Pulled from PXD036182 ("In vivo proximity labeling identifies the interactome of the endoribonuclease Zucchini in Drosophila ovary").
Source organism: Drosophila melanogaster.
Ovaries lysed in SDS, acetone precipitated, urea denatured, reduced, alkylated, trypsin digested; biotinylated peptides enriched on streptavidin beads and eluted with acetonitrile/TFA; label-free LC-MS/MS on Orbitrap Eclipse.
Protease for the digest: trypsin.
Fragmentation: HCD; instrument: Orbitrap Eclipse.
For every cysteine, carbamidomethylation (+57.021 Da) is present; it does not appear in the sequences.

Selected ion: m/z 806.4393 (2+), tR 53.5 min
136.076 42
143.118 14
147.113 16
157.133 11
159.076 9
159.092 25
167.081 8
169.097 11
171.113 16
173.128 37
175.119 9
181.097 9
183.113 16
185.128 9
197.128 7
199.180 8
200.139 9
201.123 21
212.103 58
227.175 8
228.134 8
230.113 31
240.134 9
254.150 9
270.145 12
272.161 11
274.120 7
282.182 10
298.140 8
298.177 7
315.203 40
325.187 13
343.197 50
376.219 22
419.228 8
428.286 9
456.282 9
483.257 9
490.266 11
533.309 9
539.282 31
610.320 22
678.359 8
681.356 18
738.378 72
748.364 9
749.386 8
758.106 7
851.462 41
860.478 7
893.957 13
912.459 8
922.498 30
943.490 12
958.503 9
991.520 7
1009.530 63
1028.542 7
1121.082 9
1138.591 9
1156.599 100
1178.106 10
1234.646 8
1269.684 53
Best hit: ASAIIFSALGAAYGTAK (almost certain, 99%)
Formula: C74H118N18O22; Calculated monoisotopic mass: 1610.8668 Da; Matched intensity: 73%; Bonds covered: 13 of 16; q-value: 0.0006; Specificity: one end was not made by the enzyme
Explained peaks:
136.076 42 immonium Y
143.118 14 internal LG-CO
147.113 16 y1
157.133 11 internal AI-CO
159.076 9 b2
159.092 25 none
167.081 8 none
169.097 11 none
171.113 16 internal LG
173.128 37 none
175.119 9 none
181.097 9 none
183.113 16 none
185.128 9 internal AI
197.128 7 none
199.180 8 internal II-CO
200.139 9 y2-H2O
201.123 21 y2-NH3
212.103 58 b3-H2O
227.175 8 internal II
228.134 8 none
230.113 31 b3
240.134 9 none
254.150 9 internal SAI-H2O
270.145 12 none
272.161 11 internal SAI
274.120 7 none
282.182 10 none
298.140 8 none
298.177 7 none
315.203 40 a4
325.187 13 b4-H2O
343.197 50 b4
376.219 22 y4
419.228 8 internal IFSA
428.286 9 a5
456.282 9 b5
483.257 9 none
490.266 11 none
533.309 9 none
539.282 31 y5
610.320 22 y6
678.359 8 none
681.356 18 y7
738.378 72 y8
748.364 9 none
749.386 8 none
758.106 7 none
851.462 41 y9
860.478 7 none
893.957 13 none
912.459 8 none
922.498 30 y10
943.490 12 none
958.503 9 none
991.520 7 y11-H2O
1009.530 63 y11
1028.542 7 none
1121.082 9 none
1138.591 9 y12-H2O
1156.599 100 y12
1178.106 10 none
1234.646 8 none
1269.684 53 y13